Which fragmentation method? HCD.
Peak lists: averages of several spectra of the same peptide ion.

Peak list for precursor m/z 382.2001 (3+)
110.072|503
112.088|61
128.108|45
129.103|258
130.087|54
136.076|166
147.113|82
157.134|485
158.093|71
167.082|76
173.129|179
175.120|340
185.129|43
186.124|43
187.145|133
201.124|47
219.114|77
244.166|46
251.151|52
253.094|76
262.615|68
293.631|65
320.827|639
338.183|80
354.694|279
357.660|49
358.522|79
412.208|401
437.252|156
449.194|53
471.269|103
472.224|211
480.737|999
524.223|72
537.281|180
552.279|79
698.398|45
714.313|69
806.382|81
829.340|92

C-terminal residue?
That is arginine (R).

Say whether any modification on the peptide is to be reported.
No modifications to list.

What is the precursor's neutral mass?
Neutral mass: 1143.578 Da; formula: (m/z − 1.00728) × 3.

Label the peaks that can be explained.
480.74 y7++; 320.83 y7+++; 110.07 immonium H; 157.13 a2; 412.21 y6++; 175.12 y1; 354.69 y5++; 472.22 y7-NH3++; 537.28 y8++; 136.08 immonium Y; 437.25 y3; 806.38 y6-NH3; 338.18 y2; 358.52 y8+++; 552.28 y4; 219.11 b4++; 253.09 internal HD; 524.22 internal HDRD; 158.09 y1-NH3; 112.09 immonium R-NH3; 251.15 internal LH; 185.13 b2

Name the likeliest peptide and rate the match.
ALHDRDVYR
Posterior probability: 0.99